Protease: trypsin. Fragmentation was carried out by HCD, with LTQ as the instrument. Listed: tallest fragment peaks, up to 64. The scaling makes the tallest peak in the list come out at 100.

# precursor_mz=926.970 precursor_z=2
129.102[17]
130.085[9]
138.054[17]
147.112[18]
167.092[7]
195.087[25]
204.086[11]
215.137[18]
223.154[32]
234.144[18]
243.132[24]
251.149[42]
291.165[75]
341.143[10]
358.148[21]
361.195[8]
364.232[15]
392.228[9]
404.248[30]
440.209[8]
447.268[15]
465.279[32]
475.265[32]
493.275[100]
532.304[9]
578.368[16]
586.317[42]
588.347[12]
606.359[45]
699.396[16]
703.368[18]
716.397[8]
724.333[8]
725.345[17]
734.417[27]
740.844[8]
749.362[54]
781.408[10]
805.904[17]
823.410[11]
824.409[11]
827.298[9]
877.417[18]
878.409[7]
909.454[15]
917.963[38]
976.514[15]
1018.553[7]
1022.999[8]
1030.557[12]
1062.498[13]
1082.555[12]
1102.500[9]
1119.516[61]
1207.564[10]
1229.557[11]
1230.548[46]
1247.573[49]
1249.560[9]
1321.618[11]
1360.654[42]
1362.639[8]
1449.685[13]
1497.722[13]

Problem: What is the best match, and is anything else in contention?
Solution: EILHIQGGQC(+71.04)GNQIGSK
Estimated confidence: 90%

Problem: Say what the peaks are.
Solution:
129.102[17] y1-H2O
130.085[9] y1-NH3
138.054[17] unknown
147.112[18] y1
167.092[7] unknown
195.087[25] unknown
204.086[11] unknown
215.137[18] a2
223.154[32] int(LH-CO)
234.144[18] y2
243.132[24] b2
251.149[42] int(LH)
291.165[75] y3
341.143[10] unknown
358.148[21] unknown
361.195[8] unknown
364.232[15] int(ILH)
392.228[9] unknown
404.248[30] y4
440.209[8] unknown
447.268[15] unknown
465.279[32] a4
475.265[32] b4-H2O
493.275[100] b4
532.304[9] y5
578.368[16] unknown
586.317[42] unknown
588.347[12] b5-H2O
606.359[45] b5
699.396[16] unknown
703.368[18] y7
716.397[8] unknown
724.333[8] unknown
725.345[17] b13 2+
734.417[27] b6
740.844[8] y14-NH3 2+
749.362[54] y14 2+
781.408[10] unknown
805.904[17] y15 2+
823.410[11] unknown
824.409[11] unknown
827.298[9] unknown
877.417[18] y8
878.409[7] unknown
909.454[15] unknown
917.963[38] precursor-H2O 2+
976.514[15] b9
1018.553[7] unknown
1022.999[8] unknown
1030.557[12] unknown
1062.498[13] y10
1082.555[12] unknown
1102.500[9] unknown
1119.516[61] y11
1207.564[10] unknown
1229.557[11] y12-H2O
1230.548[46] y12-NH3
1247.573[49] y12
1249.560[9] unknown
1321.618[11] b12
1360.654[42] y13
1362.639[8] unknown
1449.685[13] b13
1497.722[13] y14

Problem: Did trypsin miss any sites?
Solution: None.